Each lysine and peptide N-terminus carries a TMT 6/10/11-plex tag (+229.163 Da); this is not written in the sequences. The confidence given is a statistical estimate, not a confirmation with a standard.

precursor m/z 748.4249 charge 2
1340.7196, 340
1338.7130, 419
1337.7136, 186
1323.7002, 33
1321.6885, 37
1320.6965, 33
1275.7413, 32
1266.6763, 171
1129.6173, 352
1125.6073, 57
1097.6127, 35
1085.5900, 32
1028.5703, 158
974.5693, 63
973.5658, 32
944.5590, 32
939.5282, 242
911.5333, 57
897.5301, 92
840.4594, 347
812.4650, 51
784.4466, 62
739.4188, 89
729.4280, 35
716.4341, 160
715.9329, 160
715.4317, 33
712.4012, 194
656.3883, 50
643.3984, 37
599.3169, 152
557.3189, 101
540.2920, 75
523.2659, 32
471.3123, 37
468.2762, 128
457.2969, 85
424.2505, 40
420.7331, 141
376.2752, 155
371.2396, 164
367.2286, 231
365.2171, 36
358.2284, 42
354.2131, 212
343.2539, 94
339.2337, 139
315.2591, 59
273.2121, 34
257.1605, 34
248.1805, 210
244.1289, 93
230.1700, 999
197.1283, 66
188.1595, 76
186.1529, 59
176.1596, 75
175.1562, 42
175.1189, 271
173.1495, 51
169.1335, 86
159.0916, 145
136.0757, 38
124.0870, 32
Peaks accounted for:
imm W 159.0916
internal PV-CO 169.1335
y1 175.1189
internal PV 197.1283
cleaved tag 230.1700
y2-NH3 257.1605
a1 339.2337
y3-NH3 354.2131
b1 367.2286
y3 371.2396
b5^2 420.7331
b2 468.2762
y4-NH3 540.2920
y4 557.3189
b3 599.3169
y5 656.3883
b4 712.4012
precursor-H2O^2 739.4188
y6 784.4466
a5 812.4650
b5 840.4594
y7 897.5301
a6 911.5333
b6 939.5282
y8 1028.5703
a7 1097.6127
b7 1125.6073
y9 1129.6173
Ranked matches:
* HTMLQVWPVR [very high, 99%]
Modifications: only the fixed ones
Elemental formula: C66[13C]4H111N18[15N]O15S
Monoisotopic mass: 1494.8332 Da
Mass error: +1.3 ppm
Backbone bonds with an ion: 8 of 9
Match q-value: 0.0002
Precursor neutral mass: 1494.835 Da
Residues the ladder does not order: P8-V9

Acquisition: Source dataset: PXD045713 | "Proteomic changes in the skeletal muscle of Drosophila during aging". Species sampled: Drosophila melanogaster. Recorded for this sample: run type: fraction series; strain: w1118; material: thorax (skeletal muscle), male; mixed conditions: age 1 week and 8 weeks; fraction: 12. For digestion, trypsin was used. Instrument and fragmentation method: Orbitrap Fusion, HCD.